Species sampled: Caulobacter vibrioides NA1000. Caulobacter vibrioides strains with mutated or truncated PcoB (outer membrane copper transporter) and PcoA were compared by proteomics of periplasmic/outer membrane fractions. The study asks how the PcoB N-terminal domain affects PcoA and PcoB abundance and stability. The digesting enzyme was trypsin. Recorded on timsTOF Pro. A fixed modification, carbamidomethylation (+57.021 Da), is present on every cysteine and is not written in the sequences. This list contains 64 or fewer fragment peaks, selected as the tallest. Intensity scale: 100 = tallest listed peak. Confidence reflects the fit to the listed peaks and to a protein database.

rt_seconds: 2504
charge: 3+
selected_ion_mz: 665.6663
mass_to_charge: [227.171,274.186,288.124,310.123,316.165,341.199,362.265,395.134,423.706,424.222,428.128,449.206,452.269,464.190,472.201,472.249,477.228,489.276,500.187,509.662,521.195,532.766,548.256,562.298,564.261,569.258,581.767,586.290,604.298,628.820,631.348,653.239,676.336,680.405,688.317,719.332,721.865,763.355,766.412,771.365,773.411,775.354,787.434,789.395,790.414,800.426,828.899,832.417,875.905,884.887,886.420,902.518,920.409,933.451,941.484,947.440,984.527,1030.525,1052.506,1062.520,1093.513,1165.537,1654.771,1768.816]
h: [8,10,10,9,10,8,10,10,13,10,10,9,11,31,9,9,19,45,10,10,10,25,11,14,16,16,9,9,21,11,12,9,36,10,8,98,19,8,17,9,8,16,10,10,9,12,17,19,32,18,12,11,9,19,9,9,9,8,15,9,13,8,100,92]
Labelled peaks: y2 +VR (274.186), y5 +GAS (489.276), y6 +D (604.298), y7 +D (719.332), y8 +L (832.417), y9 +T (933.451), y10 +C (1093.513), y13++ +HVL (721.865), y15 +PD (1654.771), y16 +N (1768.816), b2 +IL (227.171), b8 (902.518), b9 +C (1062.520), y5-NH3 (472.249), y6-H2O (586.290), y16-H2O++ (875.905), int(NPDH) (464.190), int(PDHVL) (562.298)
Candidate sequences: {"ILNPDHVLCTLDDGASVR": "99%"}
Modified residues: only the fixed ones | Chemical formula: C84H139N25O29S | Monoisotopic mass: 1993.9891 Da | Cleavages seen: 10 of 17 | Taxon: Caulobacter vibrioides | Measured neutral mass: 1993.977 Da | Peptide ends: one end was not made by the enzyme